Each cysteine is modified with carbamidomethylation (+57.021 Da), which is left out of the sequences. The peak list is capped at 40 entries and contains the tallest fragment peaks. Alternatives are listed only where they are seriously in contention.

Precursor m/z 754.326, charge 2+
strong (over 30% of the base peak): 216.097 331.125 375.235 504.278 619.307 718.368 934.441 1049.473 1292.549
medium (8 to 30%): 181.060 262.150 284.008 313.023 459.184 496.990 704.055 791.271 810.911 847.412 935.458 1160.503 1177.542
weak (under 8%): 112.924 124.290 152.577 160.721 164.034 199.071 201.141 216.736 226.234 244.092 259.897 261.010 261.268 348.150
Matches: {"SQDQDSEVN(deam)ELSR": 0.99}
From protein: Zinc finger CCCH domain-containing protein 18 (ZC3H18, Q86VM9)
Location: 78-90
Species: Homo sapiens
Identified fragments:
| m/z | ion |
|---|---|
| 619.307 | y5 |
| 718.368 | y6 |
| 1292.549 | y11 |
| 934.441 | y8 |
| 1049.473 | y9 |
| 216.097 | b2 |
| 504.278 | y4 |
| 375.235 | y3 |
| 331.125 | b3 |
| 847.412 | y7 |
| 1160.503 | y10-NH3 |
| 1177.542 | y10 |
| 262.150 | y2 |
| 459.184 | b4 |
| 199.071 | b2-NH3 |
| 244.092 | internal-QD |

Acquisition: Organism(s): Homo sapiens. The proteins were cleaved with trypsin. The peptide ions were fragmented by HCD.